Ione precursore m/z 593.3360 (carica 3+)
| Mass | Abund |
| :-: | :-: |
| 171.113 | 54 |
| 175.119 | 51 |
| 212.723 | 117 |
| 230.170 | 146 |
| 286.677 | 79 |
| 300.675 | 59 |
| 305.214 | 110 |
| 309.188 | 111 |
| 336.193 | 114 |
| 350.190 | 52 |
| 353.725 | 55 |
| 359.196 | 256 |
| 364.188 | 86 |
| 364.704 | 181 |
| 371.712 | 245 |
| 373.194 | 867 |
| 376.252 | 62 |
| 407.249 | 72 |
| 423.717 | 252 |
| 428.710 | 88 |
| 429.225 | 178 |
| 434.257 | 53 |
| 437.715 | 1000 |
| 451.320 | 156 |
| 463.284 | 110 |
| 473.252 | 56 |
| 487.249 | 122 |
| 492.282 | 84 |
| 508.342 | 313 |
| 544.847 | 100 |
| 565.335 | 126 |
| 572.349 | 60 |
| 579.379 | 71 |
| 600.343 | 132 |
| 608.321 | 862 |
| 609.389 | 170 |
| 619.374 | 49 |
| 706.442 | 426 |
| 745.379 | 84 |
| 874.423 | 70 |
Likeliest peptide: (tmtpro)-TSDHEVVPTGK(tmtpro)
Conf.: very strong
Next best: none
Mods: a TMTpro tag on the N-terminus and a TMTpro tag on K11
Theoretical neutral mass: 1776.9867 Da
Mass error: -0.3 ppm
Explained intensity: 61%
Bonds covered: 8 of 10
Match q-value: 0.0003
Protein: Phosphoinositide 3-kinase regulatory subunit 4 (Pik3r4, P0C0R5)
Protein positions: 878-888
Organism: Rattus norvegicus
Stretches of unproven order: T1-D3
Ions assigned:
451.320,y1
508.342,y2
609.389,y3
706.442,y4
353.725,y4(2+)
608.321,b3
745.379,b4
373.194,b4(2+)
874.423,b5
437.715,b5(2+)
487.249,b6(2+)
364.188,b4-H2O(2+)
428.710,b5-H2O(2+)
305.214,intact tag

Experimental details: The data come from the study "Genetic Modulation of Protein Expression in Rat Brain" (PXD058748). Material from Rattus norvegicus was analysed. Experimental condition: material: whole brain. Digestion was done with trypsin. Mass spectrometer: Orbitrap Fusion. Fragmentation method: HCD.